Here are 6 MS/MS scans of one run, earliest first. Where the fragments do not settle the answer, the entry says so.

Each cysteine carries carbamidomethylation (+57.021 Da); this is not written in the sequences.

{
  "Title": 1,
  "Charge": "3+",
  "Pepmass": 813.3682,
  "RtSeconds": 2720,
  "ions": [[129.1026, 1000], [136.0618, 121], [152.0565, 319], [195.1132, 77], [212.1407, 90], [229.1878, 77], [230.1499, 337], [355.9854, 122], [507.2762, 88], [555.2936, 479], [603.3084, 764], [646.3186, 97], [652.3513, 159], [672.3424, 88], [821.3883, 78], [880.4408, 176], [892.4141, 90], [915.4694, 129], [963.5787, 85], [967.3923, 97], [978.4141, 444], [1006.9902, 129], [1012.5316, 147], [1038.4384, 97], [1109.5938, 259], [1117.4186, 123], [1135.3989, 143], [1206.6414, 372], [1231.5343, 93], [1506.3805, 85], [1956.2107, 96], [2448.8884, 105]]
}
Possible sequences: {"S[Phospho]HSGTSPDNTAPPPPPPRPQPSH": "50%", "SHSGTS[Phospho]PDNTAPPPPPPRPQPSH": "5%", "none of these": "45%"}
Same sequence; the site is what is uncertain.
Precursor neutral mass: 2437.083 Da
Fragment matches, assuming the first:
* 915.4694 = y8
* 1012.5316 = y9
* 1109.5938 = y10
* 555.2936 = y10^2
* 1206.6414 = y11
* 652.3513 = y12^2
* 1135.3989 = b11
* 1231.5343 = b13-98

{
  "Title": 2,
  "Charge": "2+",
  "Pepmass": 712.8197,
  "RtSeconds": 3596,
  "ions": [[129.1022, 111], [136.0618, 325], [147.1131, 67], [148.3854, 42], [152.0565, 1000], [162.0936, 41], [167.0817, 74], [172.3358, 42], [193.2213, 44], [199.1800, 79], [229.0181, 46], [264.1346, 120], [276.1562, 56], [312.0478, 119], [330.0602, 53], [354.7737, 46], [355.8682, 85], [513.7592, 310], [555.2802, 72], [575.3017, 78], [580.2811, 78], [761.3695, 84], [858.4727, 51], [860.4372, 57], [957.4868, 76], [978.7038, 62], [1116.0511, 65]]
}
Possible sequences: {"AAGTS[Phospho]PVGEIGEEK": "95%"}
Mods: phosphorylation on S5
Calculated monoisotopic mass: 1423.6232 Da
Intensity explained: 26%
Precursor neutral mass: 1423.625 Da
Fragment matches:
* 147.1131 = y1
* 276.1562 = y2
* 575.3017 = y5
* 761.3695 = y7
* 860.4372 = y8
* 957.4868 = y9
* 129.1022 = y1-18
* 513.7592 = y10-98^2

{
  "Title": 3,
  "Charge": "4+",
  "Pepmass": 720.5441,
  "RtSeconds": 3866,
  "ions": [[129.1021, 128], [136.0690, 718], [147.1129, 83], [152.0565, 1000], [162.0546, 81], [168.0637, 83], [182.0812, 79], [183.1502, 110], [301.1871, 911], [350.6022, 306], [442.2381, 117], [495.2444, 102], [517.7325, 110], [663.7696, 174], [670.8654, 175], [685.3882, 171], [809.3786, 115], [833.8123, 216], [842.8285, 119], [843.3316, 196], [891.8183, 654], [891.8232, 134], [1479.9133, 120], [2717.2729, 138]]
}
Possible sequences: {"GRLDS[Phospho]SEMDHSENEDYTM[Oxidation]SSPLPGK via the M+1 peak": "35%", "GRLDSS[Phospho]EMDHSENEDYTM[Oxidation]SSPLPGK via the M+1 peak": "35%", "GRLDSSEMDHS[Phospho]ENEDYTM[Oxidation]SSPLPGK via the M+1 peak": "20%"}
Same sequence; the site is what is uncertain.
Precursor neutral mass: 2878.147 Da (M+1 peak)
Fragment matches, assuming the first:
* 147.1129 = y1
* 301.1871 = y3
* 685.3882 = y7
* 442.2381 = b4
* 891.8183 = b15^2
* 129.1021 = y1-18
* 663.7696 = b12-98^2
* 842.8285 = b15-98^2
* 843.3316 = b15-98^2 13C

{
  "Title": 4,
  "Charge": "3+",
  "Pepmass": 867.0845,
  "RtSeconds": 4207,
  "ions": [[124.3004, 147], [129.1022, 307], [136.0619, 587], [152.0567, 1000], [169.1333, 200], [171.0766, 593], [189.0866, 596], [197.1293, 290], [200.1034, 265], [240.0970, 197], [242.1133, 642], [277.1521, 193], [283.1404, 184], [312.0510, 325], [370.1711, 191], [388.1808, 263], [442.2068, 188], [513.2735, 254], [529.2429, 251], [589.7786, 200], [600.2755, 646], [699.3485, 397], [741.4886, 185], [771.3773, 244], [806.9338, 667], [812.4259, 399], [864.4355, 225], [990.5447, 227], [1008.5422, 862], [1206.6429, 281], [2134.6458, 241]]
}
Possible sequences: {"STAQQELDGKPAS[Phospho]PTPVIVASHTAN": "85%", "none of these": "15%"}
Mods: phosphorylation on S13
Calculated monoisotopic mass: 2598.2327 Da
Intensity explained: 58%
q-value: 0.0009
Precursor neutral mass: 2598.232 Da
Fragment matches:
* 442.2068 = y4
* 529.2429 = y5
* 600.2755 = y6
* 699.3485 = y7
* 812.4259 = y8
* 1008.5422 = y10
* 1206.6429 = y12
* 771.3773 = y15^2
* 189.0866 = b2
* 388.1808 = b4
* 990.5447 = y10-18
* 171.0766 = b2-18
* 242.1133 = b3-18
* 370.1711 = b4-18
* 169.1333 = int(PV-28)
* 197.1293 = int(PV)
* 200.1034 = int(AQ)

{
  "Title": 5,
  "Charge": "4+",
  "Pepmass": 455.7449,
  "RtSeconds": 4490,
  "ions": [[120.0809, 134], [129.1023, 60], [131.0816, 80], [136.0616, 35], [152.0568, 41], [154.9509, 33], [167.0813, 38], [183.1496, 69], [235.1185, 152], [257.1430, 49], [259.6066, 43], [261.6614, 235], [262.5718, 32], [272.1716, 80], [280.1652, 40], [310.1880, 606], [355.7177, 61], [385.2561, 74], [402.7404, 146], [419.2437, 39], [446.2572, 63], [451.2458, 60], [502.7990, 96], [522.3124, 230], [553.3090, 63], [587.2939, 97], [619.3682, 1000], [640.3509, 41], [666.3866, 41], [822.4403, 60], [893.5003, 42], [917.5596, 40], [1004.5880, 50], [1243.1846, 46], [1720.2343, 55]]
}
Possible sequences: {"ASTRPPTLS[Phospho]PIPHIPR": "80%", "ASTRPPT[Phospho]LSPIPHIPR": "10%", "none of these": "10%"}
Same sequence; the site is what is uncertain.
Precursor neutral mass: 1818.950 Da
Fragment matches, assuming the first:
* 272.1716 = y2
* 385.2561 = y3
* 522.3124 = y4
* 261.6614 = y4^2
* 619.3682 = y5
* 310.1880 = y5^2
* 257.1430 = b5^2
* 822.4403 = y14-18^2
* 131.0816 = a2
* 451.2458 = precursor-18^4
* 235.1185 = int(PH)

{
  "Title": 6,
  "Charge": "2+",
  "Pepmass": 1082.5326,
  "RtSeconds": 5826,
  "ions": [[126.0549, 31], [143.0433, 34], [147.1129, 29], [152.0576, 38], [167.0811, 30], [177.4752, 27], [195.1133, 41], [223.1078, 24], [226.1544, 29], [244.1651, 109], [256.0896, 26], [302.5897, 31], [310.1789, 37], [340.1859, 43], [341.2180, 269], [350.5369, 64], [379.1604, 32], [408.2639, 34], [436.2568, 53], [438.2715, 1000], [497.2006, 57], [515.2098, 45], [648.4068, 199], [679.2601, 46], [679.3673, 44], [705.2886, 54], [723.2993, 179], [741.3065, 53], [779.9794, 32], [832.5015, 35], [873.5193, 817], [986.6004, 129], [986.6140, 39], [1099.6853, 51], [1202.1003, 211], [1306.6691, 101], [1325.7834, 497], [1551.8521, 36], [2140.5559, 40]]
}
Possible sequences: {"ATGDTS[Phospho]PEPELLPGAPLPPPK": "75%", "ATGDT[Phospho]SPEPELLPGAPLPPPK": "20%"}
Same sequence; the site is what is uncertain.
Precursor neutral mass: 2163.051 Da
Fragment matches, assuming the first:
* 147.1129 = y1
* 244.1651 = y2
* 341.2180 = y3
* 438.2715 = y4
* 648.4068 = y6
* 873.5193 = y9
* 986.6004 = y10
* 1099.6853 = y11
* 1325.7834 = y13
* 226.1544 = y2-18
* 515.2098 = b6-98
* 741.3065 = b8-98
* 195.1133 = int(PP)
* 340.1859 = int(PEL)
* 436.2568 = int(PGAPL)
* 679.3673 = int(PEPELL)

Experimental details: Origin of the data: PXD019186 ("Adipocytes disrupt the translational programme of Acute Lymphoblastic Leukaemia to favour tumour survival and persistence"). Organism: Homo sapiens. Protease for the digest: trypsin. Data were collected on Q Exactive.